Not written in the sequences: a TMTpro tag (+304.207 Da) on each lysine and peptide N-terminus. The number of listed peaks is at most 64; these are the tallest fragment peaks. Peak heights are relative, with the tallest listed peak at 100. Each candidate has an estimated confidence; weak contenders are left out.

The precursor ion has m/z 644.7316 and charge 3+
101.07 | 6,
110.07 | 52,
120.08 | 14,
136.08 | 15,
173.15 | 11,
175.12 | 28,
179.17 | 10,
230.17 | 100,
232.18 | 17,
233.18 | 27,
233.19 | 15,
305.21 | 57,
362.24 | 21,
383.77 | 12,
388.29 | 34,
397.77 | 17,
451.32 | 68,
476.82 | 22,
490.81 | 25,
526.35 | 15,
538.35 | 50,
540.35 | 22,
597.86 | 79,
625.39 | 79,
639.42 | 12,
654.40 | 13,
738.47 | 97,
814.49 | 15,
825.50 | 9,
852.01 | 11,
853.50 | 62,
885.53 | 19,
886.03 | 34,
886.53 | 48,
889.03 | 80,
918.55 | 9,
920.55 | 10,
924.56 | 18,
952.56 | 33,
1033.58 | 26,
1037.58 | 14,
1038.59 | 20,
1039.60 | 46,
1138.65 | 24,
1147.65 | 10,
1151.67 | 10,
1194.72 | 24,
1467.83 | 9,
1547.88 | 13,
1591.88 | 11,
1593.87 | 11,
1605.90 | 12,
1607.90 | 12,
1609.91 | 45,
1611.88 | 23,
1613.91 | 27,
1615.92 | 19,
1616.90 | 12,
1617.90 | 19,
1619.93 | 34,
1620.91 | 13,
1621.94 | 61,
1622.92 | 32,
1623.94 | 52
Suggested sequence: GKWVDLSSK [very strong, 99%]
Elemental formula: C70[13C]21H149N15[15N]6O23
Theoretical neutral mass: 1931.1662 Da
Precursor error: +3.5 ppm
Share of listed intensity explained: 36%
Bonds covered: 8 of 8
Order not shown by the fragments: none
Interpreted peaks:
cleaved tag: 305.21
b1: 362.24
b2 2+: 397.77
y1: 451.32
b3 2+: 490.81
y2: 538.35
b4 2+: 540.35
b5 2+: 597.86
y3: 625.39
b6 2+: 654.40
y4: 738.47
y5: 853.50
y6: 952.56
y7: 1138.65
b5: 1194.72

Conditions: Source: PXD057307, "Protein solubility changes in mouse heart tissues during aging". The sample was prepared from Mus musculus. The sample: material: heart tissue; fraction: 40. Digestion enzyme: trypsin. Which instrument and fragmentation? Q Exactive HF and HCD.